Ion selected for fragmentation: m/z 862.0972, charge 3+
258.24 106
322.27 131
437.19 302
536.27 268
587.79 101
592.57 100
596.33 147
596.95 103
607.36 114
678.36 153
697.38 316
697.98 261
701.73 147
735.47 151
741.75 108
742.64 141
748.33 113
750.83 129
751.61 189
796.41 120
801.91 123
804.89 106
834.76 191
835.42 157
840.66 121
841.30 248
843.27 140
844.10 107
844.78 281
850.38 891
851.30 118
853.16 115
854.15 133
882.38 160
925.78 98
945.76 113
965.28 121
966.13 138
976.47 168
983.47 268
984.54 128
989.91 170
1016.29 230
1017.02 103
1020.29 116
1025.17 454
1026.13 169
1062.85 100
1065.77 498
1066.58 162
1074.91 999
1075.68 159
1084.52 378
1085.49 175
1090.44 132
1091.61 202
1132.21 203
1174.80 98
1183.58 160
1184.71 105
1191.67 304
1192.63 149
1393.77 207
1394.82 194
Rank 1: ELHISDPAINTPIVTTM(+15.99)QAVDM(+15.99)R (confidence 0.99)
Formula: C109H182N30O38S2
Error: +1.0 ppm
Explained intensity: 54%
Residues the ladder does not order: E1-D6, P7-I9, P12-I13, M22-R23
Labelled peaks: 1074.91 -> b20^2, 1065.77 -> b20-18^2, 1025.17 -> b19^2, 1084.52 -> y9, 697.38 -> y12^2, 1191.67 -> b11, 437.19 -> y3, 536.27 -> y4, 983.47 -> y8, 1393.77 -> y12, 1132.21 -> b21^2, 1394.82 -> y12 M+1, 1085.49 -> y9 M+1, 976.47 -> b9, 1183.58 -> y10, 882.38 -> y7, 835.42 -> a8, 735.47 -> y6, 1192.63 -> b11 M+1, 596.33 -> b11^2, 701.73 -> b13^2, 1090.44 -> b10, 322.27 -> y2, 750.83 -> b14^2, 984.54 -> y8 M+1, 607.36 -> y5, 945.76 -> y17^2, 804.89 -> y14^2, 1184.71 -> y10 M+1, 925.78 -> b17^2

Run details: Species in the dataset: Bathymodiolus thermophilus and Bathymodiolus azoricus. Recorded for this sample: material: gill tissue. Digestion of the proteins employed trypsin. The fragment scans are low resolution (about ±0.5 m/z).